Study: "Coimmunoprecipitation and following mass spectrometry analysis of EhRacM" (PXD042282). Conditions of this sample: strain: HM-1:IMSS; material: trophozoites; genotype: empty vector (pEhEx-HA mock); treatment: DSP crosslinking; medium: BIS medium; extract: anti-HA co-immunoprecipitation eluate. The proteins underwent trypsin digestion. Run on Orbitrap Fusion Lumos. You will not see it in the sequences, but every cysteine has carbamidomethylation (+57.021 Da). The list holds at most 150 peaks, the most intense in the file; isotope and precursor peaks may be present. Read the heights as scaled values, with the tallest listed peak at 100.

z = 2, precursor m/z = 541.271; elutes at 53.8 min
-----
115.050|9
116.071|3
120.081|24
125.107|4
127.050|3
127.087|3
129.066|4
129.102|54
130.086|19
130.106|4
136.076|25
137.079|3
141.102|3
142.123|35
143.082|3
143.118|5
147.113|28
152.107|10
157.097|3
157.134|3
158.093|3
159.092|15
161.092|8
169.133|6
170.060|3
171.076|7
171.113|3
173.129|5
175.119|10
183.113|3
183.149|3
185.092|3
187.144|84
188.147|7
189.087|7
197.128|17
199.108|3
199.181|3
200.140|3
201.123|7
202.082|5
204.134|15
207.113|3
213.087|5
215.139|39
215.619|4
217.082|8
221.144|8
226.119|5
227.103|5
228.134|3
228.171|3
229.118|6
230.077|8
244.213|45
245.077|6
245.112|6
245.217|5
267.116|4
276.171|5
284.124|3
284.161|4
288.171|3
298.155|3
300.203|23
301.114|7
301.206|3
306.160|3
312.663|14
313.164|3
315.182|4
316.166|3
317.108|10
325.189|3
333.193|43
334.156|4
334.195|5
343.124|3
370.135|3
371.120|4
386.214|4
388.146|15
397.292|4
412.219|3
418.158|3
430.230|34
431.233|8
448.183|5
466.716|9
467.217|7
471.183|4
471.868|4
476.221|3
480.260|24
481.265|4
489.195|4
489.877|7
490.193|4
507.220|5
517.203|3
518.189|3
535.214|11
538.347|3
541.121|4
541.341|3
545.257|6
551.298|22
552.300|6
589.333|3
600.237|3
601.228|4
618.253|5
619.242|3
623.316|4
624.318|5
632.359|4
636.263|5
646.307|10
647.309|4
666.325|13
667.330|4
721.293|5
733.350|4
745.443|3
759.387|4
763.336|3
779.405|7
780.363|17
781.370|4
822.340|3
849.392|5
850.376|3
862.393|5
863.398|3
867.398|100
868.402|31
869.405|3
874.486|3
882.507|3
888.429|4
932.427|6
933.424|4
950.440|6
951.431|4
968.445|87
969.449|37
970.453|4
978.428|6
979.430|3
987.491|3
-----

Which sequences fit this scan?
ITSNDAFWK (99%)

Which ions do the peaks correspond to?
- imm F, 120.081
- y1-H2O, 129.102
- y1-NH3, 130.086
- y1-H2O 13C, 130.106
- y1, 147.113
- imm W, 159.092
- int(TS-CO), 161.092
- int(TS-H2O), 171.076
- a2, 187.144
- a2 13C, 188.147
- int(TS), 189.087
- b2-H2O, 197.128
- int(SN), 202.082
- b2, 215.139
- b3-H2O, 284.161
- int(NDA), 301.114
- int(FW-CO), 306.160
- y2-H2O, 315.182
- y2-NH3, 316.166
- int(SND), 317.108
- y2, 333.193
- int(FW), 334.156
- y2 13C, 334.195
- int(SNDA), 388.146
- int(TSND), 418.158
- int(NDAF), 448.183
- y3, 480.260
- y3 13C, 481.265
- y4, 551.298
- y4 13C, 552.300
- y5, 666.325
- y5 13C, 667.330
- y6-NH3, 763.336
- y6, 780.363
- y6 13C, 781.370
- y7-H2O, 849.392
- y7-NH3, 850.376
- y7, 867.398
- y7 13C, 868.402
- y7 13C2, 869.405
- y8-H2O, 950.440
- y8, 968.445
- y8 13C, 969.449
- y8 13C2, 970.453
Probable co-eluting peptide: GGDEFKVEITDPEGK, charge 3, m/z 540.93; its peaks: b2 115.050, y2 204.134, b3 230.077, y4 430.230, y5 545.257, y6 646.307, b7 733.350, y7 759.387, b8 862.393, y8 888.429